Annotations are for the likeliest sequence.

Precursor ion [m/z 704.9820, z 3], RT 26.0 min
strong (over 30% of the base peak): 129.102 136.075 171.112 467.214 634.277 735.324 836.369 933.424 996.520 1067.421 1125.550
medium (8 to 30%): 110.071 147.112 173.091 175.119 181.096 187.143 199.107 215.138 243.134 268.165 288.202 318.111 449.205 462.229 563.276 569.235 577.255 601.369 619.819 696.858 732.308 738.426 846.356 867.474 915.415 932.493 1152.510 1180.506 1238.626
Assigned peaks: 175.119 = y1+, 462.229 = y4+, 577.255 = y5+, 634.277 = y6+, 735.324 = y7+, 836.369 = y8+, 933.424 = y9+, 467.214 = y9++, 732.308 = b6+, 1067.421 = b9+, 1180.506 = b10+, 915.415 = y9-H2O+, 1152.510 = a10+, 171.112 = int. GL, 181.096 = int. PT-H2O, 199.107 = int. PT, 268.165 = int. GLP, 110.071 = immonium H, 136.075 = immonium Y
Top candidate: LASC(cam)HYYDGLPTTGDETGR
Reliability: very high, 99%
Mods: carbamidomethylation on C4; Elemental formula: C89H133N25O33S; Calculated monoisotopic mass: 2111.9218 Da; Precursor mass error: +1.1 ppm; Measured neutral mass: 2111.924 Da; Stretches of unproven order: L1-Y6, Y7-G9, E16-G18

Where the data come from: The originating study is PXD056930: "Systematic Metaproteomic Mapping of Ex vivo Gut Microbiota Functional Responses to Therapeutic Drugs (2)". Conditions of this sample: organism: human gut metagenome; material: feces (ex vivo cultured gut microbiota). Protease for the digest: trypsin. The spectra come from Orbitrap Exploris 480, and fragmentation was by HCD.